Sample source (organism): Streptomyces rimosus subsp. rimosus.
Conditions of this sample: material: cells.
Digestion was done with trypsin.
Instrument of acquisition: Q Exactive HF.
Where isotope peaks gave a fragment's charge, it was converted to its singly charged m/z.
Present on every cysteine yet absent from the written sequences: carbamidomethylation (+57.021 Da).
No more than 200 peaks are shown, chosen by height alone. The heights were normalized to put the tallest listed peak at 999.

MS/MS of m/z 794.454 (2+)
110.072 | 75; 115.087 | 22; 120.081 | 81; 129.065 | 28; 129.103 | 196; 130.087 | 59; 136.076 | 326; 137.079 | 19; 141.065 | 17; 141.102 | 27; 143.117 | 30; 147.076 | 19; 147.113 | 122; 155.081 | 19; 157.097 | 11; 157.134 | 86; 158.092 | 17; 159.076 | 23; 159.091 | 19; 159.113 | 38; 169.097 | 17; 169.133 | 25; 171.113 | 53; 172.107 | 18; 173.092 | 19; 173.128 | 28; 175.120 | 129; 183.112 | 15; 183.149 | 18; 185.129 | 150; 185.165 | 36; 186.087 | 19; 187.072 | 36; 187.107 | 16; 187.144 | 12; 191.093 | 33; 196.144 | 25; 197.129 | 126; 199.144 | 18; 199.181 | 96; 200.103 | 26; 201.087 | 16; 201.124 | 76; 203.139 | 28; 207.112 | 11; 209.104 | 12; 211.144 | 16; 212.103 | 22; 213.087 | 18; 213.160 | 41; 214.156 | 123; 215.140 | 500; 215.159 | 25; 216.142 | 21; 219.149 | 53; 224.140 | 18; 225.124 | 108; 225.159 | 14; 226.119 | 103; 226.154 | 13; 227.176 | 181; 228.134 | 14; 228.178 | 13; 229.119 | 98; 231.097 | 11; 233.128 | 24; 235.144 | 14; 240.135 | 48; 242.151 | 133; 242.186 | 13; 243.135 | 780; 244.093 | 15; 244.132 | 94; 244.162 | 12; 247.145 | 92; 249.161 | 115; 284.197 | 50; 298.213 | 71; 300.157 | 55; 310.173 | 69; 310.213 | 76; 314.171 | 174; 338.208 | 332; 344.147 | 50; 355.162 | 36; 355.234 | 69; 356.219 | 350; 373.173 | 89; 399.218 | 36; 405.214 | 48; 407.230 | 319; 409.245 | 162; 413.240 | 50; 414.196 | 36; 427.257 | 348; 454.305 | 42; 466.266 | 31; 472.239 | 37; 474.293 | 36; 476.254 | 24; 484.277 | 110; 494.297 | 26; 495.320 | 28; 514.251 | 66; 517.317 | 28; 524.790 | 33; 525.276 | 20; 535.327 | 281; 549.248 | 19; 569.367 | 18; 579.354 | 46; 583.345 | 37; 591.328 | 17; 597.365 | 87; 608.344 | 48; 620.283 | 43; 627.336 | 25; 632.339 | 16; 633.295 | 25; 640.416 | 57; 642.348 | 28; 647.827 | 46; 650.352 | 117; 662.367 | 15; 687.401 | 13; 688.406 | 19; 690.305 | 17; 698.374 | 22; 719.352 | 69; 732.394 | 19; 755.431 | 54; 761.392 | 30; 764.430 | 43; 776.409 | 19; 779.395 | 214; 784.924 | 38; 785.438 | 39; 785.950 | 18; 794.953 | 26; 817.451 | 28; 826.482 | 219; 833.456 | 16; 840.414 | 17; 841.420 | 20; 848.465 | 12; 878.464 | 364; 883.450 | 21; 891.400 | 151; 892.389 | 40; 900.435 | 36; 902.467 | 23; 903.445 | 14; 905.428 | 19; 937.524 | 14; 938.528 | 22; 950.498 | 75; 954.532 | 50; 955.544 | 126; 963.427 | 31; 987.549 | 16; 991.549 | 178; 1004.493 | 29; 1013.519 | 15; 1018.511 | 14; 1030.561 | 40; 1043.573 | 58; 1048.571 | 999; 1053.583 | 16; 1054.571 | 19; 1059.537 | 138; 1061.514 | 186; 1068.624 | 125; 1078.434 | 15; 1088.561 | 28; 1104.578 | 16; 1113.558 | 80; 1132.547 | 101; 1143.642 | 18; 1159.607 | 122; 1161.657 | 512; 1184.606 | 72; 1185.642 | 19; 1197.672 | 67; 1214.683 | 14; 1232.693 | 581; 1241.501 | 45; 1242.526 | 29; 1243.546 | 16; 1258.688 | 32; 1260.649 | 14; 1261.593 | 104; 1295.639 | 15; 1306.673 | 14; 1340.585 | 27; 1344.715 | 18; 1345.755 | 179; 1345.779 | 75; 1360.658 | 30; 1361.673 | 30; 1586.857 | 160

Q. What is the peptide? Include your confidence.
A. ELIALGLVEDKPYK (confidence 0.99)

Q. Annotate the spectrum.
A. 147.11 -> y1, 310.17 -> y2, 407.23 -> y3, 535.33 -> y4, 650.35 -> y5, 779.40 -> y6, 878.46 -> y7, 991.55 -> y8, 1048.57 -> y9, 524.79 -> y9^2, 1161.66 -> y10, 1232.69 -> y11, 1345.78 -> y12, 243.14 -> b2, 356.22 -> b3, 427.26 -> b4, 597.37 -> b6, 1053.58 -> b10, 129.10 -> y1-18, 130.09 -> y1-17, 517.32 -> y4-18, 632.34 -> y5-18, 761.39 -> y6-18, 1030.56 -> y9-18, 1143.64 -> y10-18, 1214.68 -> y11-18, 225.12 -> b2-18, 338.21 -> b3-18, 409.25 -> b4-18, 579.35 -> b6-18, 215.14 -> a2, 569.37 -> a6, 785.95 -> parent-17^2, 143.12 -> int. LG-28, 157.13 -> int. IA-28, 171.11 -> int. LG, 185.13 -> int. IA, 185.17 -> int. LV-28, 199.18 -> int. LI-28, 201.12 -> int. VE-28, 213.16 -> int. LV, 226.15 -> int. KP, 227.18 -> int. LI, 229.12 -> int. VE, 242.15 -> int. ALG, 244.13 -> int. DK, 284.20 -> int. LGL, 298.21 -> int. LIA, 344.15 -> int. VED, 355.16 -> int. EDK-18, 355.23 -> int. IALG, 373.17 -> int. EDK, 472.24 -> int. VEDK, 136.08 -> imm(Y), 137.08 -> imm(Y)+i, 216.14 -> a2+i, 228.18 -> int. LI+i

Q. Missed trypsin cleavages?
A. The peptide contains none.